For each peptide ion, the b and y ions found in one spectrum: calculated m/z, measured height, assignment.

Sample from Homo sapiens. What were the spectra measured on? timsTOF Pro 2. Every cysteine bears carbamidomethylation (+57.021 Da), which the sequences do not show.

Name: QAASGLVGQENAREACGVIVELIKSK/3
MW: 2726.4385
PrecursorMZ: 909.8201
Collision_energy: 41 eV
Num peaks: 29
271.140 32 b3
358.172 60 b4
362.240 31 y3
415.194 31 b5
475.324 23 y4
528.278 29 b6
588.408 36 y5
627.346 21 b7
706.350 49 b14^2
717.451 46 y6
816.519 18 y7
893.996 29 y16^2
899.929 54 b18^2
929.603 45 y8
941.469 17 b10
956.471 59 b19^2
1022.546 29 y18^2
1028.671 15 y9
1051.057 100 y19^2
1085.693 39 y10
1100.591 35 y20^2
1157.133 40 y21^2
1183.610 44 b23^2
1185.644 77 y22^2
1229.160 29 y23^2
1245.724 35 y11
1247.658 31 b24^2
1264.679 30 y24^2
1291.174 24 b25^2

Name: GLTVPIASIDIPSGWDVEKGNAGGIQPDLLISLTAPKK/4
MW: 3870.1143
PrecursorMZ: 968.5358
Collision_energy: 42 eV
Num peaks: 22
272.160 79 b3
371.229 72 b4
372.261 39 y3
443.298 27 y4
544.345 77 y5
581.366 50 b6
648.400 100 y12^2
652.403 57 b7
712.430 58 y13^2
739.435 61 b8
744.461 77 y7
967.546 59 b10
970.630 61 y9
1075.560 67 b21^2
1139.589 52 b23^2
1182.660 36 y23^2
1198.741 52 y11
1224.642 47 b25^2
1275.700 77 y24^2
1295.793 27 y12
1396.253 58 y27^2
1423.852 41 y13

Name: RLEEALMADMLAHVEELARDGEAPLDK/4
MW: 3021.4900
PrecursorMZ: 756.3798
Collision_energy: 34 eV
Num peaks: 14
457.742 100 b8^2
472.277 30 y4
515.255 61 b9^2
580.776 44 b10^2
599.315 66 b5
721.860 48 y13^2
729.378 80 y7
771.394 48 y14^2
839.923 49 y15^2
843.439 53 b7
875.442 14 y16^2
931.984 57 y17^2
1029.503 18 b9
1160.544 38 b10

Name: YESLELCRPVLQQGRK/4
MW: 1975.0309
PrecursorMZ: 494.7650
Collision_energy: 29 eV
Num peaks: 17
293.113 12 b2
360.235 9 y3
380.145 10 b3
463.283 28 y8^2
488.294 35 y4
526.247 5 b8^2
541.333 7 y9^2
616.353 31 y5
621.348 49 y10^2
677.890 80 y11^2
729.437 31 y6
742.412 100 y12^2
798.954 25 y13^2
828.505 9 y7
842.470 11 y14^2
925.558 17 y8
1051.488 8 b8

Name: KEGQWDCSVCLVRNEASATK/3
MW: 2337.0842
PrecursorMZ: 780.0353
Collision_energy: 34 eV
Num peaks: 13
258.145 95 b2
443.225 59 b4
477.267 43 y5
629.304 57 b5
744.331 72 b6
876.453 65 y8
1010.454 59 b17^2
1040.981 52 y18^2
1045.973 69 b18^2
1090.462 100 b9
1096.497 52 b19^2
1105.502 64 y19^2
1347.705 41 y12

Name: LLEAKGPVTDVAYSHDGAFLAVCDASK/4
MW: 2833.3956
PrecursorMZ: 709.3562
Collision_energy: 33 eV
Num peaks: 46
227.175 24 b2
234.145 35 y2
305.182 20 y3
340.158 28 y6^2
356.218 22 b3
420.209 15 y4
427.255 32 b4
432.218 25 y8^2
455.274 21 b9^2
505.752 17 y9^2
512.787 18 b10^2
555.350 29 b5
562.322 5 b11^2
580.240 85 y5
612.372 33 b6
627.295 12 y12^2
679.308 75 y6
695.825 30 y13^2
709.424 9 b7
750.345 100 y7
808.493 18 b8
820.872 16 y15^2
848.931 2 b16^2
856.391 58 y16^2
863.429 16 y8
877.441 22 b17^2
905.925 24 y17^2
909.540 19 b9
912.960 22 b18^2
963.439 22 y18^2
986.494 58 b19^2
1010.498 31 y9
1013.962 12 y19^2
1024.567 22 b10
1043.036 30 b20^2
1078.555 30 b21^2
1081.535 9 y10
1112.023 30 y21^2
1123.636 16 b11
1138.556 14 y11
1140.534 19 y22^2
1240.100 20 y24^2
1253.583 19 y12
1357.736 13 b13
1444.768 24 b14
1477.674 7 y14

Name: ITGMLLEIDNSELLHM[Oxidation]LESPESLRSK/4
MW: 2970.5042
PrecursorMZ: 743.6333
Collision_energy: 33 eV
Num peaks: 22
272.160 75 b3
360.206 51 y6^2
403.201 47 b4
408.732 48 y7^2
452.248 41 y8^2
516.285 37 b5
629.369 32 b6
715.359 60 y12^2
719.405 29 y6
758.412 31 b7
816.457 51 y7
828.443 55 y14^2
892.964 49 y15^2
903.489 49 y8
936.480 52 y16^2
993.502 38 y17^2
1032.532 4 y9
1051.015 53 y18^2
1107.557 51 y19^2
1172.078 100 y20^2
1228.620 42 y21^2
1429.710 17 y12

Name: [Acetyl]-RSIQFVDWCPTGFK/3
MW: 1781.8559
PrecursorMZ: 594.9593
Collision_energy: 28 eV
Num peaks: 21
286.151 29 b2
337.685 58 b5^2
351.203 22 y3
387.219 30 b6^2
399.235 40 b3
448.210 36 y7^2
452.250 50 y4
505.724 68 y8^2
527.294 100 b4
537.772 41 b8^2
549.303 96 y5
674.362 50 b5
709.334 31 y6
716.838 25 b11^2
773.430 69 b6
888.457 36 b7
895.413 21 y7
1010.440 77 y8
1074.537 15 b8
1109.508 9 y9
1256.577 23 y10

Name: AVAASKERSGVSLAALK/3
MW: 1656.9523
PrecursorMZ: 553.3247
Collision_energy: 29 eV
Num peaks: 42
242.150 3 b3
258.181 2 y5^2
260.197 6 y2
301.697 1 y6^2
313.187 2 b4
329.182 2 b7^2
331.234 2 y3
400.219 1 b5
402.271 3 y4
407.233 1 b8^2
450.749 2 b9^2
479.259 2 b10^2
501.309 2 y10^2
515.355 1 y5
528.314 1 b6
528.793 1 b11^2
565.830 7 y11^2
572.309 2 b12^2
602.387 3 y6
628.852 4 b13^2
629.878 13 y12^2
657.357 1 b7
664.370 7 b14^2
673.394 27 y13^2
699.889 11 b15^2
701.456 1 y7
708.912 38 y14^2
744.431 100 y15^2
756.431 7 b16^2
758.477 1 y8
793.965 7 y16^2
813.458 1 b8
845.509 3 y9
900.490 1 b9
957.511 1 b10
1001.610 1 y10
1056.580 1 b11
1130.653 1 y11
1143.612 1 b12
1256.696 1 b13
1327.733 1 b14
1398.770 1 b15

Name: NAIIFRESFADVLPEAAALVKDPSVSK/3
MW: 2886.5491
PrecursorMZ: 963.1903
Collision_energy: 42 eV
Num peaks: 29
412.255 53 b4
517.298 87 y5
522.308 54 y10^2
632.325 35 y6
632.820 79 b11^2
682.354 72 b12^2
706.393 53 y14^2
715.425 64 b6
738.896 79 b13^2
760.420 34 y7
762.935 35 y15^2
787.422 100 b14^2
844.468 44 b7
859.488 26 y8
887.462 7 b16^2
931.500 15 b8
972.572 48 y9
1043.609 55 y10
1078.568 6 b9
1087.073 48 y21^2
1114.647 25 y11
1128.623 83 b21^2
1149.605 45 b10
1185.684 26 y12
1186.136 77 b22^2
1264.632 34 b11
1314.726 38 y13
1411.779 35 y14
1476.785 23 b13

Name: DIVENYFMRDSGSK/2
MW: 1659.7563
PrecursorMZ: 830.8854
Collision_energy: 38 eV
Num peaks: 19
229.118 44 b2
328.187 57 b3
378.198 82 y4
457.229 51 b4
493.225 47 y5
571.272 42 b5
649.326 39 y6
734.336 45 b6
780.367 76 y7
927.435 43 y8
1090.499 29 y9
1168.546 20 b9
1204.542 52 y10
1283.573 100 b10
1333.584 38 y11
1370.604 13 b11
1427.626 34 b12
1432.653 26 y12
1514.658 47 b13

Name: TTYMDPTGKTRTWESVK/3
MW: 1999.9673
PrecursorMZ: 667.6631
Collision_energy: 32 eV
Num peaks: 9
366.166 4 b3
612.233 31 b5
695.378 100 y12^2
752.891 24 y13^2
770.367 2 b13^2
818.412 29 y14^2
899.943 35 y15^2
927.938 25 b16^2
950.467 19 y16^2